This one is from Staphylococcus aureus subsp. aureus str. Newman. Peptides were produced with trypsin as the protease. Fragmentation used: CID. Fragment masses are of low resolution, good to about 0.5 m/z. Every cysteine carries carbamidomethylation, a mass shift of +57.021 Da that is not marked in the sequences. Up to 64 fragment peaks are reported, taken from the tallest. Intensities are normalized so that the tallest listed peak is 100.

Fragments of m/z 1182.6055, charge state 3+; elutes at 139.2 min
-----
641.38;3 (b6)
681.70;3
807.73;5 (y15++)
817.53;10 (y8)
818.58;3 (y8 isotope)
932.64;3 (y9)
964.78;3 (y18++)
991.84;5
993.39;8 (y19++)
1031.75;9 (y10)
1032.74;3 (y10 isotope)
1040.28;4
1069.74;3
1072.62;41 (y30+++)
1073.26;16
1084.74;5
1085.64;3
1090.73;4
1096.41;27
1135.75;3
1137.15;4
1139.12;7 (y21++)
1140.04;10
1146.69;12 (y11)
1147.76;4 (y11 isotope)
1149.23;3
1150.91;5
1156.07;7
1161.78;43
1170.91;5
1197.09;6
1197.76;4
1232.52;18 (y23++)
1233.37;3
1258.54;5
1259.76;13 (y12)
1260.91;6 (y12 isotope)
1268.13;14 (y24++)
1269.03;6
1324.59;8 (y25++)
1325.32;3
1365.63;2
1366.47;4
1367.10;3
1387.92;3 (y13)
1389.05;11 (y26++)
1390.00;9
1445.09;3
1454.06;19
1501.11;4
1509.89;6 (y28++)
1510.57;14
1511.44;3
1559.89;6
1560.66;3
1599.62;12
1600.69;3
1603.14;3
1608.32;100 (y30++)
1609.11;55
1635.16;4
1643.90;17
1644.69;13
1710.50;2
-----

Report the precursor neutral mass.
3544.795 Da, obtained as 3 × (m/z − 1.00728).

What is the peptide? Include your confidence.
M(ox)IAPVLEELAADYEGKADILKLDVDENPSTAAK (99%)

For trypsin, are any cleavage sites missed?
The chain stayed uncut after K16 and K21, which makes 2.

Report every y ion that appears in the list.
y8, y9, y10, y11, y12, y13, y15, y18, y19, y21, y23, y24, y25, y26, y28 and y30.

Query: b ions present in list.
b6.